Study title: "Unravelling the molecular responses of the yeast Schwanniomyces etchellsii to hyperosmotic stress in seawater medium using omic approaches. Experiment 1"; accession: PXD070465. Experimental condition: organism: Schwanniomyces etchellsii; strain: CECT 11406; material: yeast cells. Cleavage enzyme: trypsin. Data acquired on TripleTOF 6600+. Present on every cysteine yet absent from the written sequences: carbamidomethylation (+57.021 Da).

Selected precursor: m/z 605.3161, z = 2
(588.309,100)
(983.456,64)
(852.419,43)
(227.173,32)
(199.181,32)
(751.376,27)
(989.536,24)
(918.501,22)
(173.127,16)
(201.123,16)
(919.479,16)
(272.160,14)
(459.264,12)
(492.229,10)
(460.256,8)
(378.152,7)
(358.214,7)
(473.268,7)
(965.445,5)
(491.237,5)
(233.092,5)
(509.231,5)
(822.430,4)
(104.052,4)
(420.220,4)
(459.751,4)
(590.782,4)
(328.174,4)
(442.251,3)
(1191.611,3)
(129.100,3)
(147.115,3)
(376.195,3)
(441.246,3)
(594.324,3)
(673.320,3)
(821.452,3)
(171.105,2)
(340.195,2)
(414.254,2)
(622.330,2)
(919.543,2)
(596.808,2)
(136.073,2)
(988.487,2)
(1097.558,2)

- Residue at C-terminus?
  Arginine, R.

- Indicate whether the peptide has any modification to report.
  No, none.

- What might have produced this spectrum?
  LIMTYPASTGR [98%]

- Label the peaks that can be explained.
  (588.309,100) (y6)
(983.456,64) (y9)
(852.419,43) (y8)
(227.173,32) (b2)
(199.181,32) (a2)
(751.376,27) (y7)
(989.536,24) (unassigned)
(918.501,22) (unassigned)
(173.127,16) (unassigned)
(201.123,16) (unassigned)
(919.479,16) (unassigned)
(272.160,14) (unassigned)
(459.264,12) (b4)
(492.229,10) (y9++)
(460.256,8) (unassigned)
(378.152,7) (unassigned)
(358.214,7) (b3)
(473.268,7) (unassigned)
(965.445,5) (y9-H2O)
(491.237,5) (unassigned)
(233.092,5) (unassigned)
(509.231,5) (unassigned)
(822.430,4) (unassigned)
(104.052,4) (imm M)
(420.220,4) (y4)
(459.751,4) (unassigned)
(590.782,4) (unassigned)
(328.174,4) (unassigned)
(442.251,3) (unassigned)
(1191.611,3) (unassigned)
(129.100,3) (unassigned)
(147.115,3) (unassigned)
(376.195,3) (y7++)
(441.246,3) (b4-H2O)
(594.324,3) (unassigned)
(673.320,3) (unassigned)
(821.452,3) (unassigned)
(171.105,2) (unassigned)
(340.195,2) (unassigned)
(414.254,2) (unassigned)
(622.330,2) (b5)
(919.543,2) (unassigned)
(596.808,2) (precursor-NH3++)
(136.073,2) (imm Y)
(988.487,2) (unassigned)
(1097.558,2) (unassigned)

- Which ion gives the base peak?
  m/z 588.309 is assigned as y6, that is, the last 6 residues (PASTGR), charge 1+.

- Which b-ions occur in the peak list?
  b2, b3, b4 and b5.

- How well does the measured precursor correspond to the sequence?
  m/z calculated: 605.3184. Resulting error: -3.9 ppm.

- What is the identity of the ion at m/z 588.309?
  Peak at m/z 588.309, assigned y6: the last 6 residues (PASTGR), charge 1+.